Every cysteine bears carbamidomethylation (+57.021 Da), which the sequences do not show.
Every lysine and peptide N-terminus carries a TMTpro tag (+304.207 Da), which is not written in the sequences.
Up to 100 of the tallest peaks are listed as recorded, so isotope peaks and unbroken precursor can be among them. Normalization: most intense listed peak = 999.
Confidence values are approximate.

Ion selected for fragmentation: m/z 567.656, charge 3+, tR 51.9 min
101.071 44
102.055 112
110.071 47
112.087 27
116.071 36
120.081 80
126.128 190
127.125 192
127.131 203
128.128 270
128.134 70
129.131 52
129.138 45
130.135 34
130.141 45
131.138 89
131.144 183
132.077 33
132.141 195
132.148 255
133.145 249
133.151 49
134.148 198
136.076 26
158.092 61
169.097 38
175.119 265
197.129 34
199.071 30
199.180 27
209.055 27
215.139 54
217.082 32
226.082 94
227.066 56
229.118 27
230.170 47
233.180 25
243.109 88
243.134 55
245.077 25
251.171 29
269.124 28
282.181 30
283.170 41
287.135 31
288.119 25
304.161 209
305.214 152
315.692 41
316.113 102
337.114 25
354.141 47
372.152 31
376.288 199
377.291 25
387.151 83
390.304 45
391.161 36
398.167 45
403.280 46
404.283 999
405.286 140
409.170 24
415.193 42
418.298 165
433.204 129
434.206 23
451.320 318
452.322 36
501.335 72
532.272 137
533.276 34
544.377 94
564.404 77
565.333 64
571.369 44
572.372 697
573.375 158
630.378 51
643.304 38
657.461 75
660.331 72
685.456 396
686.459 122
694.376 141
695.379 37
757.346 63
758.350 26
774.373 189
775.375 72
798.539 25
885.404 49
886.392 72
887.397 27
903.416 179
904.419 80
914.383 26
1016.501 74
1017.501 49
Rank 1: VPALLENQVEER [99%]
PTMs: only the fixed ones
Chemical formula: C68[13C]7H126N18[15N]2O24
Bond coverage: 11 of 11
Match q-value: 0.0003
Source protein: Serine/threonine-protein kinase RIO1 (RIOK1, Q9BRS2)
Residues: 482-493
Precursor neutral mass: 1699.946 Da
Order taken from the database: none
Labelled peaks:
101.071 → imm. Q
102.055 → imm. E
112.087 → imm. R-NH3
126.128 → reporter
127.125 → reporter
127.131 → reporter
128.128 → reporter
128.134 → reporter
129.131 → reporter
129.138 → reporter
130.135 → reporter
130.141 → reporter
131.138 → reporter
131.144 → reporter
132.141 → reporter
132.148 → reporter
133.145 → reporter
133.151 → reporter
134.148 → reporter
158.092 → y1-NH3+
169.097 → int PA
175.119 → y1+
215.139 → int LE-CO
229.118 → int VE
243.109 → int NQ
243.134 → int LE
282.181 → int PAL
287.135 → y2-NH3+
304.161 → y2+
305.214 → tag ion
354.141 → int ENQ-H2O
372.152 → int ENQ
376.288 → a1+
377.291 → a1+ M+1
404.283 → b1+
405.286 → b1+ M+1
415.193 → y3-H2O+
433.204 → y3+
434.206 → y3+ M+1
501.335 → b2+
532.272 → y4+
533.276 → y4+ M+1
544.377 → a3+
572.372 → b3+
573.375 → b3+ M+1
643.304 → y5-NH3+
657.461 → a4+
660.331 → y5+
685.456 → b4+
686.459 → b4+ M+1
757.346 → y6-NH3+
758.350 → y6-NH3+ M+1
774.373 → y6+
775.375 → y6+ M+1
798.539 → b5+
885.404 → y7-H2O+
886.392 → y7-NH3+
887.397 → y7-NH3+ M+1
903.416 → y7+
904.419 → y7+ M+1
1016.501 → y8+
1017.501 → y8+ M+1

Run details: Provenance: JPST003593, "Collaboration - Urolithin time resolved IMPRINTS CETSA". Organism(s): Homo sapiens. Sample details: strain: HEK293; material: cells; fraction: 8. The protein sample was treated with trypsin for digestion. Fragmentation by HCD; spectra measured on Q Exactive.